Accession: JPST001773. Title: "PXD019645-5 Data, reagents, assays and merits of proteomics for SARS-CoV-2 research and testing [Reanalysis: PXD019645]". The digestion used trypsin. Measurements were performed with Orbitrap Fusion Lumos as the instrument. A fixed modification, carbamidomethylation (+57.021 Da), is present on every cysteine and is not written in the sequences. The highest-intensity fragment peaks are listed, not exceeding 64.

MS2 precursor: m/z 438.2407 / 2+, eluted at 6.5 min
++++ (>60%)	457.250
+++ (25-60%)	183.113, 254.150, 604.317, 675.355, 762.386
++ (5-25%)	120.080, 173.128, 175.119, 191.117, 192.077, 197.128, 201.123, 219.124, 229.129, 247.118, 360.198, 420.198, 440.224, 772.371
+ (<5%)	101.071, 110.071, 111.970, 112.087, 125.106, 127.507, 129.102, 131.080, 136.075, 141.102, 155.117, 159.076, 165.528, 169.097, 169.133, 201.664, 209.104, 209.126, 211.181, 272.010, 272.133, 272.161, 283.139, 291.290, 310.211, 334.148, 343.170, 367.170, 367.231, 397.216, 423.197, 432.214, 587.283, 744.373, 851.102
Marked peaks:
112.087,immonium R-NH3
120.080,immonium F
131.080,internal SA-CO
141.102,internal PA-CO
159.076,internal SA
169.097,internal PA
173.128,a2
175.119,y1
183.113,b2-H2O
201.123,b2
229.129,y4++
254.150,b3-H2O
272.133,y2-NH3
272.161,b3
283.139,internal PAN
343.170,y3-NH3
360.198,y3
440.224,y4-NH3
457.250,y4
604.317,y5
675.355,y6
744.373,y7-H2O
762.386,y7
Proposed peptide: LSAFPANR - confident
Mods: none; Bonds covered: 6 of 7; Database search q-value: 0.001; Measured neutral mass: 874.467 Da